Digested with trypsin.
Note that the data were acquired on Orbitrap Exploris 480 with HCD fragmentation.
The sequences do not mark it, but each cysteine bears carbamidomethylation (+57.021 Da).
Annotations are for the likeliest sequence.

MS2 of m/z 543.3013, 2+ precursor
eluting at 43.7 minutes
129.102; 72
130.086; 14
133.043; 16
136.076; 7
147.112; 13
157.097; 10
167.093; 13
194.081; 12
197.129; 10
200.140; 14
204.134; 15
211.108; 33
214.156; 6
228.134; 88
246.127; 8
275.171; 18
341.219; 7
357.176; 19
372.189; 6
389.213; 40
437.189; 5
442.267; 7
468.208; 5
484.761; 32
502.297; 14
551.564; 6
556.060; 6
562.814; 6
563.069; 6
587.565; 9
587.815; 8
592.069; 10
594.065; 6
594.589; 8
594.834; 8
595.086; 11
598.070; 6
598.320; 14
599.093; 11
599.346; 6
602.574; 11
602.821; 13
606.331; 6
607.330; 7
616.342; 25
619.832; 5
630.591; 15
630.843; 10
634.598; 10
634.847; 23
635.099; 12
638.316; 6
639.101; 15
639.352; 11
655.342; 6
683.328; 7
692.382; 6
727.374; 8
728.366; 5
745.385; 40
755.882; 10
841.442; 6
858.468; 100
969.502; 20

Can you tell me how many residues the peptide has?
10 residues long.

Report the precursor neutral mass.
The calculation (m/z − 1.00728) × 2 returns 1084.588 Da.

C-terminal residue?
It is lysine (K).

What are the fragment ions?
ion	m/z
y1	147.112
y2	204.134
y3	275.171
y4	389.213
y5	502.297
y6	616.342
y7	745.385
y8	858.468
b2	228.134
b3	341.219
y1-H2O	129.102
y1-NH3	130.086
y4-NH3	372.189
y7-H2O	727.374
y8-NH3	841.442
y9-NH3	969.502
y9-H2O++	484.761
b2-NH3	211.108
a2	200.140
int LEN	357.176

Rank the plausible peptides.
- VQLENINAGK (secure)

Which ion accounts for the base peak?
It is y8 at m/z 858.468: the last 8 residues (LENINAGK), charge 1+.

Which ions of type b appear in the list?
b2 and b3.